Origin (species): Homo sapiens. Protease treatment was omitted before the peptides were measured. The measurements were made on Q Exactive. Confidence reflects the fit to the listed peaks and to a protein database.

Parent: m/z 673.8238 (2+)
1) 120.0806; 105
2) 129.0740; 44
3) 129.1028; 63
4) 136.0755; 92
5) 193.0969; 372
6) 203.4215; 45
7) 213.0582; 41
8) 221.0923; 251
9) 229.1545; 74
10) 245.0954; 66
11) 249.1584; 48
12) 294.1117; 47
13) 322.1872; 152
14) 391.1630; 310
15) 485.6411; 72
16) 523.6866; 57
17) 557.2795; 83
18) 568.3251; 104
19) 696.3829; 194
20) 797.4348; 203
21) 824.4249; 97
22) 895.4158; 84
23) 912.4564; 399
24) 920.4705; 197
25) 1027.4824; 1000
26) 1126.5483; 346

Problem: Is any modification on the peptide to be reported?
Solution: No, nothing to report.

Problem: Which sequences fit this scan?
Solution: GYVDDTQFVRF
Chance of being right: 0.99

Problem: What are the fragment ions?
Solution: F immonium at 120.08, Y immonium at 136.08, a(2) at 193.10, b(2) at 221.09, y(2) at 322.19, y(4) at 568.33, y(5) at 696.38, y(6) at 797.43, y(7) at 912.46, y(8) at 1027.48, y(9) at 1126.55

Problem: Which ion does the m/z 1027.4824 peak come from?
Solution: Peak at m/z 1027.4824, assigned y(8): the last 8 residues (DDTQFVRF), charge 1+.

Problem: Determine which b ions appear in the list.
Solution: b2.